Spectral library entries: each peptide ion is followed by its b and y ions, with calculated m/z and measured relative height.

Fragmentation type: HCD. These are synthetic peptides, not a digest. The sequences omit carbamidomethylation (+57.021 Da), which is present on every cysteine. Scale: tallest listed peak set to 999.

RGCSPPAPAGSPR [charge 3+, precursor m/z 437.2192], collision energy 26
231.0999 10 b4^2
272.1717 10 y2
279.6263 360 b5^2
292.6612 999 y6^2
328.1527 150 b6^2
359.2037 10 y3
363.6712 30 b7^2
374.1605 10 b3
412.1976 40 b8^2
416.2252 240 y4
425.2325 40 y9^2
461.1925 320 b4
487.2623 260 y5
558.2453 40 b5
584.3151 799 y6
655.3522 80 y7
726.3351 579 b7
752.4050 80 y8

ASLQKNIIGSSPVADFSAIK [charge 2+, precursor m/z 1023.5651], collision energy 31
147.1128 182 y1
260.1969 91 y2
272.1605 30 b3
331.2340 61 y3
400.2191 242 b4
418.2660 151 y4
528.3140 121 b5
565.3344 333 y5
642.3569 424 b6
648.3695 91 b13^2
680.3614 151 y6
751.3985 151 y7
755.4410 515 b7
823.9592 182 y16^2
868.5251 333 b8
887.9885 91 y17^2
944.5306 30 y18^2
947.5197 363 y9
1012.5786 91 b10
1034.5516 182 y10
1099.6106 121 b11
1121.5837 151 y11
1178.6052 999 y12
1291.6892 757 y13
1404.7733 242 y14
1481.7958 30 b15
1518.8163 272 y15
1646.9113 30 y16

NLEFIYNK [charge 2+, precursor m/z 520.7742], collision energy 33
147.1128 230 y1
228.1343 500 b2
261.1557 719 y2
357.1768 290 b3
424.2191 999 y3
463.7527 10 y7^2
504.2453 80 b4
537.3031 350 y4
684.3715 609 y5
780.3926 10 b6
813.4141 709 y6
926.4982 50 y7

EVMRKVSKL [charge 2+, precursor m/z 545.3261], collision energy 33
229.1183 50 b2
260.1969 100 y2
347.2289 130 y3
479.7787 999 b8^2
480.8048 60 y8^2
644.3549 130 b5
743.4233 280 b6
830.4553 270 b7
861.5339 110 y7